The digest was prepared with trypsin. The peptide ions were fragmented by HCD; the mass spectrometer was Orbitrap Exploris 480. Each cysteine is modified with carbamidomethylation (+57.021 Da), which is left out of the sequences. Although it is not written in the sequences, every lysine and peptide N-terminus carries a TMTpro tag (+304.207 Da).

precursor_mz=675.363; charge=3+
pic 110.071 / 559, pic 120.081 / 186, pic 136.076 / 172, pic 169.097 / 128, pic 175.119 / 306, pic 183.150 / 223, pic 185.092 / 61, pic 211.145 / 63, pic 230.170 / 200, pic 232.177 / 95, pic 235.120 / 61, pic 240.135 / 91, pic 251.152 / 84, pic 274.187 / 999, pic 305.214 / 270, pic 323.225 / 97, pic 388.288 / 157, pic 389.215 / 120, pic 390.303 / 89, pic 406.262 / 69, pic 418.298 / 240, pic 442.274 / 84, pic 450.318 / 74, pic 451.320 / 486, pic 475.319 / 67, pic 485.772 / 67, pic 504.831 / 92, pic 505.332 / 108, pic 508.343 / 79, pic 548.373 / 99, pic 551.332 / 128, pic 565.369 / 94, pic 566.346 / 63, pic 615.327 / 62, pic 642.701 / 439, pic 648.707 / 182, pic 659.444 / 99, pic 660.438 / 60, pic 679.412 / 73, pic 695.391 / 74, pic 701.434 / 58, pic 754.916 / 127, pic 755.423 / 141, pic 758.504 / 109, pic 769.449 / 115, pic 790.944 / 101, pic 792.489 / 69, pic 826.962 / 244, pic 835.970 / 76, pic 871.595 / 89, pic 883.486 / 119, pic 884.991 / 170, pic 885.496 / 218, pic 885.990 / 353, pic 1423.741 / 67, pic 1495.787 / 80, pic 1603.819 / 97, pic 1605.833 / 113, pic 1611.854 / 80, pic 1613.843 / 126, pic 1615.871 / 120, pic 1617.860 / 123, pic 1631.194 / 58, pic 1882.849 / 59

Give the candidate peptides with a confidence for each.
LFNLS(ph)KEDDVR 0.99

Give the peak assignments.
- imm F, 120.08
- y1+, 175.12
- y2+, 274.19
- intact tag, 305.21
- y3+, 389.22
- a1+, 390.30
- b1+, 418.30
- b2+, 565.37
- prec-H3PO4+++, 642.70
- b3+, 679.41
- b8-H3PO4++, 769.45
- b4+, 792.49
- b9-H3PO4++, 826.96
- b8-H2O+, 1617.86

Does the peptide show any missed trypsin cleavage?
1: after K6.